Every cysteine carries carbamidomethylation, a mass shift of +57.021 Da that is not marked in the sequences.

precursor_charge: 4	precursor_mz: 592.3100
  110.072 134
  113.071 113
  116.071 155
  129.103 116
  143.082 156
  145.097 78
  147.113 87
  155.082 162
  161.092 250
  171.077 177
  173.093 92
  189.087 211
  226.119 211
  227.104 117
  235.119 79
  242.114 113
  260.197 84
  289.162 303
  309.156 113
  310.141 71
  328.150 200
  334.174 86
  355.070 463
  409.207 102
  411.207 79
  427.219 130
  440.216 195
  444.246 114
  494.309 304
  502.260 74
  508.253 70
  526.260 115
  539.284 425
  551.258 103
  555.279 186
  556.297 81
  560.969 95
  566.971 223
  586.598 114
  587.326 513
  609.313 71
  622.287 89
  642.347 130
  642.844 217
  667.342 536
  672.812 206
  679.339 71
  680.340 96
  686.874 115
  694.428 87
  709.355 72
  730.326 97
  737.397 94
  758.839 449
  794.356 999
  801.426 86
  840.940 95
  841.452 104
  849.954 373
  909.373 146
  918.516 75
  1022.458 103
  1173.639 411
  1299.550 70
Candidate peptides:
- [Acetyl]-APETVQPGATAQPASSHSLPHIK	highly likely
Calculated mass: 2365.2026 Da
Mass error: +3.5 ppm
Explained intensity: 36%
Bonds covered: 10 of 22
Species: Homo sapiens
Stretches of unproven order: A1-Q6, G8-A9, A11-Q12, P13-S15, S16-H17, S18-L19, P20-H21
Peak assignments:
| m/z | ion |
|---|---|
| 110.072 | imm. H |
| 129.103 | y1-H2O |
| 147.113 | y1 |
| 226.119 | internal-PGA |
| 260.197 | y2 |
| 310.141 | internal-PET-H2O |
| 328.150 | internal-PET |
| 427.219 | internal-PETV |
| 494.309 | y4 |
| 526.260 | internal-PGATAQ |
| 555.279 | internal-PETVQ |
| 566.971 | y17^3 |
| 587.326 | y11^2 |
| 642.347 | y12-H2O^2 |
| 642.844 | y12-NH3^2 |
| 686.874 | y13^2 |
| 694.428 | y6 |
| 737.397 | y14^2 |
| 801.426 | y16^2 |
| 840.940 | y17-H2O^2 |
| 849.954 | y17^2 |
| 918.516 | y8 |
| 1173.639 | y11 |

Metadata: The material is from Homo sapiens. Cleaved with trypsin. Acquired with HCD fragmentation.